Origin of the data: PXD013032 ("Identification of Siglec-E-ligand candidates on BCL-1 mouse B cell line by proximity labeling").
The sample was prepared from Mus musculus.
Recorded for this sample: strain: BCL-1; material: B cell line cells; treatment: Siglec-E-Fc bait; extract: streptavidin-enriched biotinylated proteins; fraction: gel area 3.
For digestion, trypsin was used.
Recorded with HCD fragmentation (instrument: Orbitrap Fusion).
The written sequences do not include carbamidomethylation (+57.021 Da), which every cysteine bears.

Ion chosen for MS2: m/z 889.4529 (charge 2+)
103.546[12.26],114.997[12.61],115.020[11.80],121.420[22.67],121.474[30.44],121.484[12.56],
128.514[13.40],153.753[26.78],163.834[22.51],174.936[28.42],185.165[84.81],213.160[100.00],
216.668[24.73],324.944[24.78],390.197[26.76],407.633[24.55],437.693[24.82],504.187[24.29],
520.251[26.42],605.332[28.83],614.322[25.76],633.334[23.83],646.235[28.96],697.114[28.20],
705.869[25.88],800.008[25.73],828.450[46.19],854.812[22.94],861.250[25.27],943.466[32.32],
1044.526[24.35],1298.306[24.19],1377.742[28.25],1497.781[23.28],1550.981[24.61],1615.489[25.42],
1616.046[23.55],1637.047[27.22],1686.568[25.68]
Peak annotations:
213.16 b2
185.17 a2
828.45 y7
943.47 y8
605.33 a6
390.20 y3
614.32 y5-H2O
1044.53 y9
633.33 b6
Rank 1: LVESGFTTDPVT(+27.99)IENK
Assignment confidence: outside chance
Neutral mass: 1776.891 Da